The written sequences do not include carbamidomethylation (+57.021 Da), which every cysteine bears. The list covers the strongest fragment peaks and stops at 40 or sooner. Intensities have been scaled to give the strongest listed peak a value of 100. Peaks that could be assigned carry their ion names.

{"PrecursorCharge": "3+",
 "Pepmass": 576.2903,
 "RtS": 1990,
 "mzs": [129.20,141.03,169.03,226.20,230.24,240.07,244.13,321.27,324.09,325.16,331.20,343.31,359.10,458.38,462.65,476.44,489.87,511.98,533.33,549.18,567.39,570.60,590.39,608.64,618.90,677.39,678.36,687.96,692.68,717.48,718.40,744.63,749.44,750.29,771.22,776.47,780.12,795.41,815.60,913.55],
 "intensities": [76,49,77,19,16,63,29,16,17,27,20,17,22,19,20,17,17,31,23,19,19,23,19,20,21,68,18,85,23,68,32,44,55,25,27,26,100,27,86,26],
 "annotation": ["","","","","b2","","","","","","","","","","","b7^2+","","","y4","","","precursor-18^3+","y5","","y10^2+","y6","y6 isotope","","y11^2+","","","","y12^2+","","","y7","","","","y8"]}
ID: TKNFHWHVSGPNFR (99%)
Theoretical neutral mass: 1725.8488 Da | Error: +0.2 ppm | Cleavages seen: 8 of 13 | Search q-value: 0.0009 | Precursor neutral mass: 1725.849 Da | Residues the ladder does not order: T1-K2, H5-W6, P11-R14

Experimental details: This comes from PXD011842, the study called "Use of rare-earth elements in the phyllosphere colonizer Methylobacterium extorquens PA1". The analysed material came from Methylorubrum extorquens PA1. Sample details: strain: PA1; material: bacterial cells; setting: in planta (Arabidopsis thaliana phyllosphere). Enzymatic digestion was performed using trypsin. Mass spectrometer: Orbitrap Fusion. Fragmentation method: HCD. Fragment tolerance: 0.5 m/z.